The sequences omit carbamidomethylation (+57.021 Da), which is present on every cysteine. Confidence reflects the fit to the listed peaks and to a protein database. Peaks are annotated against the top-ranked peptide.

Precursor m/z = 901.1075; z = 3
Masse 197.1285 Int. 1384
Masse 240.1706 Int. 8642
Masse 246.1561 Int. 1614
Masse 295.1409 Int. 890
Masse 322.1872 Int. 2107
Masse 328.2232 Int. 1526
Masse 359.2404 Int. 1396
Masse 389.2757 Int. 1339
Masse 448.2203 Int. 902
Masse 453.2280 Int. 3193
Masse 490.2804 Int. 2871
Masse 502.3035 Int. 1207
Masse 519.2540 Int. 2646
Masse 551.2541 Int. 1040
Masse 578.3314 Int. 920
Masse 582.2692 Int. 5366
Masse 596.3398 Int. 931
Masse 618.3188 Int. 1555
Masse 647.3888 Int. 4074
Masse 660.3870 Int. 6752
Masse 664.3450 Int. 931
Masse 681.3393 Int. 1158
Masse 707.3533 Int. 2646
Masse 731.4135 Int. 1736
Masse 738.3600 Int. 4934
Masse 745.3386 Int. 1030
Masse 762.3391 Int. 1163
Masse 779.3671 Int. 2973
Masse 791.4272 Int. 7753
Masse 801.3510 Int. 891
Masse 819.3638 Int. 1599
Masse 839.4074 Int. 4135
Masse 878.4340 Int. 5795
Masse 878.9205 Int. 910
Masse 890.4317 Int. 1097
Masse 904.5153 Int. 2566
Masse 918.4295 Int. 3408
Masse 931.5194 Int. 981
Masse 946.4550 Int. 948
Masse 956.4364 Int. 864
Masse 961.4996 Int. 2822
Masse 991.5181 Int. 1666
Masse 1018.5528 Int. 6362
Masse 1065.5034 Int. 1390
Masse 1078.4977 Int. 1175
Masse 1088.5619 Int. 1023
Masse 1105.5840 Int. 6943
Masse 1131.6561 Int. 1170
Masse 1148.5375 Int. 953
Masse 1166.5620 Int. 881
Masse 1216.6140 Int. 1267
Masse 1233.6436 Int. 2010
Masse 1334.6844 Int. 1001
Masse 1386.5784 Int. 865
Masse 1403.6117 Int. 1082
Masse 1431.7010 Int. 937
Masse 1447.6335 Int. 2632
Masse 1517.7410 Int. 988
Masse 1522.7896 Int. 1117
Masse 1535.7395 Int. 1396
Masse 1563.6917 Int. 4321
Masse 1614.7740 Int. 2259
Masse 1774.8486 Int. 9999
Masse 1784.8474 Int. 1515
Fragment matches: 246.1561 -> y2 | 322.1872 -> y6-NH3 2+ | 359.2404 -> y3 | 448.2203 -> b4 | 490.2804 -> y4 | 519.2540 -> b5 | 660.3870 -> y6 | 762.3391 -> b8 | 791.4272 -> y7 | 801.3510 -> b9-H2O | 819.3638 -> b9 | 890.4317 -> a10 | 904.5153 -> y8 | 918.4295 -> b10 | 1018.5528 -> y9 | 1065.5034 -> b11 | 1088.5619 -> y10-NH3 | 1105.5840 -> y10 | 1148.5375 -> b12-H2O | 1216.6140 -> y11-NH3 | 1233.6436 -> y11 | 1334.6844 -> y12 | 1431.7010 -> y14-NH3 | 1517.7410 -> y15-H2O
Peptide: VGYQAGDAGVFTSGGTQSNLMGLMLAR (0.99)
Modifications: none
Molecular formula: C115H185N33O38S2
Calculated monoisotopic mass: 2700.3000 Da
Mass error: +0.3 ppm
Explained intensity: 39%
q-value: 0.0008
Order not fixed by the main ion series: V1-Q4, G6-A8, T12-G15, G22-L23, A26-R27

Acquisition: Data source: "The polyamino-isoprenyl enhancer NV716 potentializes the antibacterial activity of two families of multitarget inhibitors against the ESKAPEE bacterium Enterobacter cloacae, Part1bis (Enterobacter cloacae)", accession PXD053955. In terms of species, the sample is from Enterobacter cloacae. Conditions of this sample: strain: ATCC 23355; material: cell lysate; extract: streptavidin enrichment of click-labelled proteins. The protease used was trypsin. Tandem mass spectra were obtained on Q Exactive Plus. Fragment m/z values are singly charged equivalents where a charge could be assigned, and as recorded otherwise.